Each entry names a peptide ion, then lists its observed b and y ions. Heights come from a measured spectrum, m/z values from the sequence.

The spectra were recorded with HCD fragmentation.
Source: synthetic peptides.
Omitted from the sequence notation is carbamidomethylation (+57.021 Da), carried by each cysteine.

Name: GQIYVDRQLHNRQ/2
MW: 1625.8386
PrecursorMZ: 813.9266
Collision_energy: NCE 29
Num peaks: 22
147.076 1 y1
186.087 17 b2
299.171 10 b3
303.178 4 y2
417.220 7 y3
462.235 5 b4
476.265 100 y7++
554.279 6 y4
583.313 3 y9++
605.820 1 b10++
662.841 5 b11++
667.363 5 y5
676.330 2 b6
721.387 2 y11++
740.892 36 b12++
795.422 8 y6
832.431 5 b7
951.523 3 y7
960.490 3 b8
1073.574 6 b9
1210.633 7 b10
1324.676 3 b11

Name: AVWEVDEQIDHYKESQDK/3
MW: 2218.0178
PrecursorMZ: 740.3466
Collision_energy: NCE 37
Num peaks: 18
147.113 100 y1
171.113 65 b2
262.140 76 y2
390.198 24 y3
477.230 92 y4
486.235 42 b4
517.749 28 y8++
606.273 60 y5
695.833 29 y11++
734.368 71 y6
760.355 35 y12++
817.868 59 y13++
867.402 66 y14++
897.431 66 y7
931.924 26 y15++
1034.490 78 y8
1149.517 75 y9
1262.601 26 y10

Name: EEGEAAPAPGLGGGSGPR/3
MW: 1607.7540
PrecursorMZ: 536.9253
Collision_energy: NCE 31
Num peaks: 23
175.119 3 y1
237.127 2 y5++
259.092 4 b2
316.114 2 b3
350.690 2 y8++
379.201 1 y9++
427.728 87 y10++
445.157 2 b4
463.246 2 y11++
473.247 6 y5
511.773 8 y12++
516.194 3 b5
530.268 29 y6
547.291 4 y13++
587.290 100 y7
684.284 4 b7
700.374 17 y8
755.321 15 b8
757.395 30 y9
854.448 25 y10
909.395 13 b10
925.485 4 y11
1022.538 4 y12

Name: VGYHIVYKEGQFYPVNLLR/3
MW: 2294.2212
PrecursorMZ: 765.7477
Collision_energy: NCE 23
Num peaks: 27
175.119 9 y1
288.203 2 y2
356.229 19 y6++
437.761 9 y7++
457.219 34 b4
515.330 6 y4
545.290 7 b9++
570.303 40 b5
573.801 4 b10++
614.398 5 y5
637.830 19 b11++
669.372 25 b6
711.451 100 y6
732.404 16 y12++
792.896 67 b13++
813.936 25 y13++
832.435 15 b7
863.470 50 y14++
874.515 32 y7
920.012 33 y15++
947.978 4 b16++
960.530 5 b8
988.541 7 y16++
1021.583 20 y8
1146.594 4 b10
1206.663 7 y10
1335.706 3 y11

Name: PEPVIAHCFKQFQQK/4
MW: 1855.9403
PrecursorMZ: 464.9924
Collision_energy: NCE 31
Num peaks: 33
147.113 22 y1
227.103 87 b2
275.171 8 y2
275.653 1 y4++
324.155 6 b3
339.682 4 y5++
372.706 5 b7++
403.230 5 y3
403.730 2 y6++
417.541 10 y9+++
423.224 23 b4
441.221 6 y10+++
452.721 5 b8++
477.264 9 y7++
478.915 8 y11+++
485.580 2 b12+++
511.938 5 y12+++
528.266 2 b13+++
536.308 9 b5
544.289 100 y13+++
550.298 21 y4
557.279 26 y8++
590.303 4 b10++
607.345 9 b6
625.809 48 y9++
654.332 2 b11++
661.327 56 y10++
678.357 17 y5
717.869 69 y11++
767.403 31 y12++
806.452 7 y6
953.520 9 y7
1113.551 8 y8